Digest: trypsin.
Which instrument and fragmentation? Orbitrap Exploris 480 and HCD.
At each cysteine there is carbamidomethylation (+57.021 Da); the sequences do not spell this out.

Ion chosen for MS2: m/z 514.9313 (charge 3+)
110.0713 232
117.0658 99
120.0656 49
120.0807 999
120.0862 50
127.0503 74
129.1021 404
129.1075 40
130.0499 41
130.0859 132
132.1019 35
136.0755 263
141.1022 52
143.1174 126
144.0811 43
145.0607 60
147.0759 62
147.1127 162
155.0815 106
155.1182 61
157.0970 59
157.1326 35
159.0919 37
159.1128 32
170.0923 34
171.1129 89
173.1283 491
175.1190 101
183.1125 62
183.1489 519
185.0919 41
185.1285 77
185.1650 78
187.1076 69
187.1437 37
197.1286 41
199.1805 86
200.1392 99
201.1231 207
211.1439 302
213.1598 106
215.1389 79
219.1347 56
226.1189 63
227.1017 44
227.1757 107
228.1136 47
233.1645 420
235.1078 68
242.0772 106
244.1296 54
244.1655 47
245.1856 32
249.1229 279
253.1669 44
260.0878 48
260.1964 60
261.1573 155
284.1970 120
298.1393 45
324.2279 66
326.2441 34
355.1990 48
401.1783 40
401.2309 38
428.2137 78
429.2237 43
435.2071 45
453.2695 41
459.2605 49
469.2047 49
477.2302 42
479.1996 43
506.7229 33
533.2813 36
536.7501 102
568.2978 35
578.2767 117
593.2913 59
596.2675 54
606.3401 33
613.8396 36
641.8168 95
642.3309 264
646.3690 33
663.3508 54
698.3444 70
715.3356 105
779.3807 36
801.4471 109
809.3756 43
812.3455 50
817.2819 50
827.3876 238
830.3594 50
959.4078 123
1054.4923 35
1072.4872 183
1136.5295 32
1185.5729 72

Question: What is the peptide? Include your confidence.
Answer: IFPLLEDHTSENK - 99%

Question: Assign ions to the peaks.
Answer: 120.0807 immonium F; 233.1645 a2; 129.1021 y1-H2O; 110.0713 immonium H; 1072.4872 y9; 147.1127 y1; 261.1573 b2; 130.0859 y1-NH3; 959.4078 y8; 578.2767 y5; 715.3356 y6; 536.7501 y9++; 641.8168 b11++; 428.2137 y11+++; 1185.5729 y10; 324.2279 int(PLL); 593.2913 y10++; 244.1296 y2-NH3; 812.3455 y7-H2O; 830.3594 y7; 477.2302 y4; 453.2695 int(PLLE); 568.2978 b10-H2O++